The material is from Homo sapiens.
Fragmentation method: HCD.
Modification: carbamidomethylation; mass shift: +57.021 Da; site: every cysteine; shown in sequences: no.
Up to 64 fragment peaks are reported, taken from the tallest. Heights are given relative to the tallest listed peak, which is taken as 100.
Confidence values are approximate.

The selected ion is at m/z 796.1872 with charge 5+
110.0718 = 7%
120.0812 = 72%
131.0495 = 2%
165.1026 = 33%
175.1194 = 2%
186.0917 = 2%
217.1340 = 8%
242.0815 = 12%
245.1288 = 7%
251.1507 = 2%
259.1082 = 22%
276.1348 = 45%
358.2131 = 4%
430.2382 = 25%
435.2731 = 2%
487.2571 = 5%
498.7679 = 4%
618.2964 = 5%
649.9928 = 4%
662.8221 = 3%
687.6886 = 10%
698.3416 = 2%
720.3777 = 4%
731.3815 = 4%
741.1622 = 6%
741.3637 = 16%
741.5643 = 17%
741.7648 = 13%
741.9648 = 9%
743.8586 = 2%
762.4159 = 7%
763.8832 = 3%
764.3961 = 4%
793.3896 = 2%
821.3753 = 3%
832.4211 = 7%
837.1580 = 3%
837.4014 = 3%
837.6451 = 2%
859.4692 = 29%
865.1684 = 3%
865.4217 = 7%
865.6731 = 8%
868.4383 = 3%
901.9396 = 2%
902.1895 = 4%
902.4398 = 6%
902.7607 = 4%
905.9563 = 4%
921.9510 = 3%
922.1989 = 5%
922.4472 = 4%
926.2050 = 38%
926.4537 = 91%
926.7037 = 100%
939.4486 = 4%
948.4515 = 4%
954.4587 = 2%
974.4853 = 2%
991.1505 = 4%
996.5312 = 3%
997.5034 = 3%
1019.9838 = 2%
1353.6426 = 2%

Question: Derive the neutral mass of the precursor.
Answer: It is 3975.900 Da, since (m/z − 1.00728) × 5 gives that value.

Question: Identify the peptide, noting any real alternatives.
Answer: FQPFLEMIHEAQQAMDIHFHSPAFQHPPTEFIR (firm, 99%)

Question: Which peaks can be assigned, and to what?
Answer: imm. H (110.07) | imm. F (120.08) | y1 (175.12) | b2-NH3 (259.11) | b2 (276.13) | int(PFL) (358.21) | y7^2+ (430.24) | y3 (435.27) | int(PFLE) (487.26) | y8^2+ (498.77) | int(PFLEM) (618.30) | y16^3+ (649.99) | y17^3+ (687.69) | y12^2+ (720.38) | int(PFLEMI) (731.38) | y31^5+ (741.16) | y31^5+ isotope (741.36) | y31^5+ 2nd isotope (741.56) | y31^5+ 3rd isotope (741.76) | y6 (762.42) | y20^3+ (793.39) | y14^2+ (832.42) | y7 (859.47) | y23^3+ (902.44) | b23^3+ (902.76) | y15^2+ (905.96) | y16^2+ (974.49) | y25^3+ (991.15) | y8 (996.53) | b23^2+ (1353.64)